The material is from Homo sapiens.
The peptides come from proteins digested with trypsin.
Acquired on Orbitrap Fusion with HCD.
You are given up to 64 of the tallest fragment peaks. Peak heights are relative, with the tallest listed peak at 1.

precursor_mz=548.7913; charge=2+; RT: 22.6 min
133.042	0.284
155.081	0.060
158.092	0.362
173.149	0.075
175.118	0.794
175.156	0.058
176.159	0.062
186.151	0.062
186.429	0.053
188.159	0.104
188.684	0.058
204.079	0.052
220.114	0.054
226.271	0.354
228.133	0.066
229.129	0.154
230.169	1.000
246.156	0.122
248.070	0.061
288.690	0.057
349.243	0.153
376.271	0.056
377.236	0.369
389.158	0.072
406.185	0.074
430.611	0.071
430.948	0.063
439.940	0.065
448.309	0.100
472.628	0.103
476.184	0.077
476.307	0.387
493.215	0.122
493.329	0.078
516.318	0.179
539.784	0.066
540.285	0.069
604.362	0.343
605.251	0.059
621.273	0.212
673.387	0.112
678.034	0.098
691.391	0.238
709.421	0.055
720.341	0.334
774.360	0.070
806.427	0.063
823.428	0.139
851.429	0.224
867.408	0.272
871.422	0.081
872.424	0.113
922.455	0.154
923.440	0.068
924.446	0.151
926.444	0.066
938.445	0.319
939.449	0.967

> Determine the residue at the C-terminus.
It is arginine (R).

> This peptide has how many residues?
7 residues long.

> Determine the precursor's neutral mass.
1095.568 Da [(m/z − 1.00728) × 2].

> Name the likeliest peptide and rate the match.
[TMT6plex]-FVQSC[Carbamidomethyl]AR
Assignment confidence: confident, 99%

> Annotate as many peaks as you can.
230.169 (cleaved tag) | 175.118 (y1) | 476.307 (b2) | 377.236 (b1) | 158.092 (y1-NH3) | 604.362 (b3) | 720.341 (y6) | 133.042 (immonium C(cam)) | 691.391 (b4) | 851.429 (b5) | 621.273 (y5) | 229.129 (y2-NH3) | 922.455 (b6) | 349.243 (a1) | 823.428 (a5) | 493.215 (y4) | 246.156 (y2) | 673.387 (b4-H2O) | 448.309 (a2) | 476.184 (y4-NH3) | 406.185 (y3) | 389.158 (y3-NH3) | 540.285 (prec-NH3++) | 228.133 (internal VQ) | 539.784 (prec-H2O++) | 248.070 (internal SC[Carbamidomethyl])

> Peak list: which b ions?
b1, b2, b3, b4, b5 and b6.

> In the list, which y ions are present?
y1, y2, y3, y4, y5 and y6.

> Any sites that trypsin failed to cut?
No site was missed.

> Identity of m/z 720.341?
mz=720.341; ion=y6; description=the last 6 residues (VQSCAR), charge 1+